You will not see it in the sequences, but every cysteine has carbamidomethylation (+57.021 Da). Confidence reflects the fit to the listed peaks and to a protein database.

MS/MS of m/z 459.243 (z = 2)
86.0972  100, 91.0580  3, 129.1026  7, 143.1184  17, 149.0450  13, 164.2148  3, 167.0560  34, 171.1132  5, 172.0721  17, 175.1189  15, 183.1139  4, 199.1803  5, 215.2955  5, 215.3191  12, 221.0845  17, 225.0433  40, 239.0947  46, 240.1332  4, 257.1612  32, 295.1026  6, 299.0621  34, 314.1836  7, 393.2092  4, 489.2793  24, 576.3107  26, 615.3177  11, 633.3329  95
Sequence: GNLGSKGER, 99%
Calculated mass: 916.4726 Da
Intensity explained: 58%
Observed mass: 916.471 Da
Order not fixed by the main ion series: G1-N2, K6-E8
Fragment ions: imm(L/I) 86.10, internal LG-CO 143.12, internal LG 171.11, b2+ 172.07, y1+ 175.12, a3+ 257.16, y4+ 489.28, y5+ 576.31, y6-H2O+ 615.32, y6+ 633.33

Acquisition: Sample details: organism: biofilm bacterial community (Sphingomonas, Caulobacter, Acidovorax); material: biofilm scraped from pool wall; setting: storage pool for radioactive materials in a nuclear facility. Enzyme used for proteolysis: trypsin. Data acquired on Q Exactive HF.